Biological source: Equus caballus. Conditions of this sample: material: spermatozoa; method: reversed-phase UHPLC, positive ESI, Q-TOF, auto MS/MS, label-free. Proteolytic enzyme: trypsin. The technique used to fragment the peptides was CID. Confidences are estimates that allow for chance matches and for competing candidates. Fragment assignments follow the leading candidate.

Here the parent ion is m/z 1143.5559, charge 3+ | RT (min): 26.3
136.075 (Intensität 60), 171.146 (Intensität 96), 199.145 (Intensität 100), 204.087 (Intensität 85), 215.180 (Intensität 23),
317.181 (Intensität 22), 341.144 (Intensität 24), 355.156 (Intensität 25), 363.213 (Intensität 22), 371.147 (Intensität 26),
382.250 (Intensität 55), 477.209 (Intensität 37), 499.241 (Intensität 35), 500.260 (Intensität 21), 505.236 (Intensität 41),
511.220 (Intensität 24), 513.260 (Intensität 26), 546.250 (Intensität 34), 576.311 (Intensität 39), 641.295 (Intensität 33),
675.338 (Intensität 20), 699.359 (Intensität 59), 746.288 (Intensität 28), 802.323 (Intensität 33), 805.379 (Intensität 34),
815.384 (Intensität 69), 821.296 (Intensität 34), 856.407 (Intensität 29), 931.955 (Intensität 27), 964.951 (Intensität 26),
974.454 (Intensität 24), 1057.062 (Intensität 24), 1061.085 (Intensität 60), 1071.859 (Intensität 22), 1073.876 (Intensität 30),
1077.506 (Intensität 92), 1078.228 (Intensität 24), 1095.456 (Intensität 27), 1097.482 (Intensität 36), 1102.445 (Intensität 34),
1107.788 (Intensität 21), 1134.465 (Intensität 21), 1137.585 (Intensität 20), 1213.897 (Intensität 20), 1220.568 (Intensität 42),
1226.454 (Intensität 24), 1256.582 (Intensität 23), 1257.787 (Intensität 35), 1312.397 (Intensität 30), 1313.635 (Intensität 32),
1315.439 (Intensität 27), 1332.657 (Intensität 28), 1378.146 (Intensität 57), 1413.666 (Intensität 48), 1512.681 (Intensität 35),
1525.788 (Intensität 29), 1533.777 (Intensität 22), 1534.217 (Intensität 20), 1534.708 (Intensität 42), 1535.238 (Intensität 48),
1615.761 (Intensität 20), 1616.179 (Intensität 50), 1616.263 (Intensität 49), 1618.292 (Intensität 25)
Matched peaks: 856.41 -> y14++; 1256.58 -> y22++; 1534.22 -> y29++; 1615.76 -> y30++; 1077.51 -> y30+++; 199.15 -> b2; 675.34 -> b8; 1332.66 -> b14; 171.15 -> a2; 136.08 -> immonium Y; 1534.71 -> y29++ M+1; 1616.26 -> y30++ M+1
Plausible peptides:
  VVYGGGAAEIAC(cam)ALAVSQEADKC(cam)PTLEQYAMR (60%)
Observed mass: 3427.646 Da